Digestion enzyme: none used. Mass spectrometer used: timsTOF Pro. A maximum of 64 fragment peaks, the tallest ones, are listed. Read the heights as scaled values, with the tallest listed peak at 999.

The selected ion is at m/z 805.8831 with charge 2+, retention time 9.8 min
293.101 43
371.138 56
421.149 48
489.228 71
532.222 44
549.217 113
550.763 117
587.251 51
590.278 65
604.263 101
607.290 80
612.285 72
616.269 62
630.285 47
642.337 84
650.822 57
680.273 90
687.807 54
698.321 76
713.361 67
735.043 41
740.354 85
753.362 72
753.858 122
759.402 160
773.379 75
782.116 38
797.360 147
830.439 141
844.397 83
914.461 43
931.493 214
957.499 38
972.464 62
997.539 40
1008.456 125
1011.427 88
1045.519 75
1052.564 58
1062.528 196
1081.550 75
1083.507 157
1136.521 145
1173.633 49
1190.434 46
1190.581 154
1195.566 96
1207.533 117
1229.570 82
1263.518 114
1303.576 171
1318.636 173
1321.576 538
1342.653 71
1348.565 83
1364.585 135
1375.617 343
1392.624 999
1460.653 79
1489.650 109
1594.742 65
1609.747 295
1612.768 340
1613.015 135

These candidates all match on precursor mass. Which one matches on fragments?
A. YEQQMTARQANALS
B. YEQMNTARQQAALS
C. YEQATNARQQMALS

Choice A (YEQQMTARQANALS).

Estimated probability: 0.99
Explained peaks: y(7) (759.402); y(8) (830.439); y(9) (931.493); y(10) (1062.528); y(11) (1190.581); y(12) (1318.636); b(4) (549.217); b(5) (680.273); b(8) (1008.456); b(9) (1136.521); b(10) (1207.533); b(11) (1321.576); b(12) (1392.624); b(13)^2 (753.362); y(9)-NH3 (914.461); y(10)-NH3 (1045.519); y(12)-H2O^2 (650.822); b(11)-H2O (1303.576); b(12)-NH3 (1375.617); b(12)-H2O^2 (687.807); precursor-NH3^2 (797.360); b(13)^2 isotope (753.858)